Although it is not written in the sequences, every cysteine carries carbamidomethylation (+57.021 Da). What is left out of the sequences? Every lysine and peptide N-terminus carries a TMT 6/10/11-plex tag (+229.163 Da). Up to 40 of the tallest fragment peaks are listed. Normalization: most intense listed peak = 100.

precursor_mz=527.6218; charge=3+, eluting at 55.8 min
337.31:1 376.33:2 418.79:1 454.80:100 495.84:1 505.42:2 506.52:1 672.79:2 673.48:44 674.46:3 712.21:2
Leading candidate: REMFDPAEK, probability 90%
Precursor error: +0.1 ppm; Share of listed intensity explained: 93%; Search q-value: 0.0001; Protein match: Caspase-6 (CASP6, P55212)
Peak assignments: 454.80 [b5++], 673.48 [y4], 674.46 [y4 iso1]

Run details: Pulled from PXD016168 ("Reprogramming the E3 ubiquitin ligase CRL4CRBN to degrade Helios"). Organism of origin: Homo sapiens. Proteins were proteolysed with trypsin. The measurements used Orbitrap Fusion Lumos as the mass spectrometer and CID for fragmentation. Fragment masses are of low resolution, good to about 0.5 m/z.